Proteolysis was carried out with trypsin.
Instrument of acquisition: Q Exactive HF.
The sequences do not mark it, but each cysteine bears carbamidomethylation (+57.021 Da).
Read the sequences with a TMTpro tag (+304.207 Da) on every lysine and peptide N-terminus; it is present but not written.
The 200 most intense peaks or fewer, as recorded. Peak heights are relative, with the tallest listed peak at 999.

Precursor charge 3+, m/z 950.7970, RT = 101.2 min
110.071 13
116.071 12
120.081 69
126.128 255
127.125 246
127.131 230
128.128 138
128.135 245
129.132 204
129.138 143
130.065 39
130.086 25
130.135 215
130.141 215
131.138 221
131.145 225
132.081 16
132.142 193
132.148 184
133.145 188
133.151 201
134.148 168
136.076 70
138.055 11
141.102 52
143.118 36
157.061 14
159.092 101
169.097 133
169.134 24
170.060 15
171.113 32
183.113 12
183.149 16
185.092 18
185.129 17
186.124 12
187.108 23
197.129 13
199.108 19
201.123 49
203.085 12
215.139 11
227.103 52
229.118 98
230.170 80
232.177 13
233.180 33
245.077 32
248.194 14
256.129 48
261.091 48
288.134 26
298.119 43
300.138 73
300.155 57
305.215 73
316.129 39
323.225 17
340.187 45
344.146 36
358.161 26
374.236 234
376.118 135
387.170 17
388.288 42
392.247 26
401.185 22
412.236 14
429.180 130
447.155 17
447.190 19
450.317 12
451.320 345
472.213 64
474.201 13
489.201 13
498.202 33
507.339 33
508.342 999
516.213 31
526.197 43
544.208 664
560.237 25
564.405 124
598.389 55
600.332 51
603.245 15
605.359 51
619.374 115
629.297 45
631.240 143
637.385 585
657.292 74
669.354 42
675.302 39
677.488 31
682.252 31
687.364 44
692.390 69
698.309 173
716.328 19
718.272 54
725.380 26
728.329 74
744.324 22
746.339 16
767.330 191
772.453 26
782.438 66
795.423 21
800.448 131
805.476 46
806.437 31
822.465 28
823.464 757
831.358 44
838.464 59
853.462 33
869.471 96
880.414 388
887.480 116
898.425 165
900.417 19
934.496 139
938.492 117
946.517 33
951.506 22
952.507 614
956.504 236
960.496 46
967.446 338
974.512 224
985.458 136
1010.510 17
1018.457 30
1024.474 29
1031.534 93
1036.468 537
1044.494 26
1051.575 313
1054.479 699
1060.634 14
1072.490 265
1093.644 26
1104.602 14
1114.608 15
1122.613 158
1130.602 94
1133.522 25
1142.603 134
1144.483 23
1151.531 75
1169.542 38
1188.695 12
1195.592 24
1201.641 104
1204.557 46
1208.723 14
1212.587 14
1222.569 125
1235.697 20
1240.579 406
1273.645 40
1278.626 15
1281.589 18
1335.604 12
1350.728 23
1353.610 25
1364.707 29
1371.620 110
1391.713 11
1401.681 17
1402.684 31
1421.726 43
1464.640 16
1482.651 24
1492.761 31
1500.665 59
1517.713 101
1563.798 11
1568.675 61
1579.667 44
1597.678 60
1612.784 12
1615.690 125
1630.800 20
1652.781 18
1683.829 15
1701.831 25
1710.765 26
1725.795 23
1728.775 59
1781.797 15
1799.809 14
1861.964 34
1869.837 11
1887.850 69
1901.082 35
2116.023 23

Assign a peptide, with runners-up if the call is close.
S[Phospho]PESLSSPAMEDLAVEWEGK
Confidence in the match: confident

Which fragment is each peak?
y1 = 451.320, y2 = 508.342, y3 = 637.385, y4 = 823.464, y4++ = 412.236, y5 = 952.507, y6 = 1051.575, y7 = 1122.613, y8 = 1235.697, y9 = 1350.728, b1 = 472.213, b3 = 698.309, b5 = 898.425, b6 = 985.458, b7 = 1072.490, b8 = 1169.542, b9 = 1240.579, b10 = 1371.620, b11 = 1500.665, b12 = 1615.690, b13 = 1728.775, b14 = 1799.809, y3-H2O = 619.374, y4-NH3 = 806.437, y5-H2O = 934.496, y7-H2O = 1104.602, b3-H3PO4 = 600.332, b4-H3PO4 = 687.364, b4-H2O = 767.330, b5-H3PO4 = 800.448, b5-H2O = 880.414, b6-H3PO4 = 887.480, b6-H2O = 967.446, b7-H3PO4 = 974.512, b7-H2O = 1054.479, b8-H2O = 1151.531, b9-H3PO4 = 1142.603, b9-H2O = 1222.569, b10-H3PO4 = 1273.645, b10-H2O = 1353.610, b11-H3PO4 = 1402.684, b11-H2O = 1482.651, b12-H3PO4 = 1517.713, b12-H2O = 1597.678, b13-H3PO4 = 1630.800, b13-H2O = 1710.765, b14-H3PO4 = 1701.831, b14-H2O = 1781.797, b17-H3PO4 = 2116.023, a7 = 1044.494, a9 = 1212.587, int(PA-CO) = 141.102, int(AV-CO) = 143.118, int(PA) = 169.097, int(AV) = 171.113, int(SL-H2O) = 183.113, int(SP) = 185.092, int(LA) = 185.129, int(PE-CO) = 199.108, int(SL) = 201.123, int(AM) = 203.085, int(PE) = 227.103, int(DL) = 229.118, int(ED) = 245.077, int(SPA) = 256.129, int(ME) = 261.091, int(EW-CO) = 288.134, int(EW-H2O) = 298.119, int(PAM) = 300.138, int(DLA) = 300.155, int(EW) = 316.129, int(EDL) = 358.161, int(MED) = 376.118, int(SPAM) = 387.170, int(PAME) = 429.180, int(AMED) = 447.155, int(MEDL) = 489.201, int(PAMED) = 544.208, int(PAMEDL) = 657.292, immonium W = 159.092, cleaved tag = 305.215, tag reporter = 126.128, tag reporter = 127.125, tag reporter = 127.131, tag reporter = 128.128, tag reporter = 128.135, tag reporter = 129.132, tag reporter = 129.138, tag reporter = 130.135, tag reporter = 130.141, tag reporter = 131.138, tag reporter = 131.145, tag reporter = 132.142, tag reporter = 132.148, tag reporter = 133.145, tag reporter = 133.151, tag reporter = 134.148

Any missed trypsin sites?
Missed sites: 0.

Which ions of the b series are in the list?
b1, b3, b5, b6, b7, b8, b9, b10, b11, b12, b13 and b14.

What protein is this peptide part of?
Microtubule-associated protein 1A (Map1a, P34926), residues 1301 to 1320; the same sequence is also encoded elsewhere (other genes: 2).

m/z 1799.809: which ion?
That's b14 at m/z 1799.809, in other words the first 14 residues (SPESLSSPAMEDLA), charge 1+.